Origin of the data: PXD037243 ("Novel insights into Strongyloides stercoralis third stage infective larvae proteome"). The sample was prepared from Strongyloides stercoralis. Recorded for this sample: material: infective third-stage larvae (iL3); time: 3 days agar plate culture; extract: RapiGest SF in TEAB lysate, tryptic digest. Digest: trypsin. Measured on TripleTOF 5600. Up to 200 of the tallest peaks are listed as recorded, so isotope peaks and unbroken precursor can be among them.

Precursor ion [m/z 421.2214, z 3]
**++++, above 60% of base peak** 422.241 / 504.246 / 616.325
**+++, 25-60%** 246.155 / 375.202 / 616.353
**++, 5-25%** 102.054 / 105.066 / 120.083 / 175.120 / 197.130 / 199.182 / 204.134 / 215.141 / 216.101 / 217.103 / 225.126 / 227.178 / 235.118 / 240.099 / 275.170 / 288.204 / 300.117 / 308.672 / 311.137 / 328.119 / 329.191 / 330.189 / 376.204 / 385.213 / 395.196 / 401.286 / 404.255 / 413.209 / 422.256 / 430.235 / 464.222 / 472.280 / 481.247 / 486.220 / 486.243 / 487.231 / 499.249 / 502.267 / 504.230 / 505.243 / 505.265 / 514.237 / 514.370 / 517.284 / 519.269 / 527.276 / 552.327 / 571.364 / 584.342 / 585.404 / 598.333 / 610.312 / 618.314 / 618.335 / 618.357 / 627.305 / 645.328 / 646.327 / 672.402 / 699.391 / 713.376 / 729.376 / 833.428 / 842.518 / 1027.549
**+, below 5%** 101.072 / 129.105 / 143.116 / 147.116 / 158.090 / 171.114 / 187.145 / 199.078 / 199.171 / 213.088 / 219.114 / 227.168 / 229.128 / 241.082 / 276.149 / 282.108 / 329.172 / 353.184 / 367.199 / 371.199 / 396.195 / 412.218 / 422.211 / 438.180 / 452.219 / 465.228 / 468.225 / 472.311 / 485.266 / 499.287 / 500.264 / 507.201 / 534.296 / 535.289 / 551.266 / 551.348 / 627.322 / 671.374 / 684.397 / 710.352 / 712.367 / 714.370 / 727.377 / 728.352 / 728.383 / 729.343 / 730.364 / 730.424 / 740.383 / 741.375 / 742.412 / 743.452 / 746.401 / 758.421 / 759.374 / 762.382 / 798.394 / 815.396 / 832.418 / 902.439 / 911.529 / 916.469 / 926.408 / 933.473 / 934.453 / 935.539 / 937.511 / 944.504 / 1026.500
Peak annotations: y1 +R 175.120, y2 +A 246.155, y3 +E 375.202, y4 +E 504.246, y7 +SQL 832.418, y8 +T 933.473, b2 +SQ 216.101, b3 +L 329.191, b4 +T 430.235, b6 +SQ 645.328, b7 +L 758.421, y1-17 158.090, y2-17 229.128, y4-18 486.243, y6-18 727.377, y6-17 728.352, y7-17 815.396, b4-18 412.218, b4-17 413.209, b5-18 499.249, b6-18 627.305, b7-17 741.375, int. QLE-18 353.184, int. QLE 371.199, Q immonium 101.072, b2 isotope 217.103, y3 isotope 376.204, y6-18 isotope 728.383
Candidates, best first:
1) SQLTSQLEEAR 0.99
Mods: none; Molecular formula: C51H88N16O21; Calculated monoisotopic mass: 1260.6310 Da; Mass error: +9.0 ppm; Explained intensity: 28%; Backbone bonds with an ion: 8 of 10; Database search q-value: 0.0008; Order not shown by the fragments: S1-Q2, S5-Q6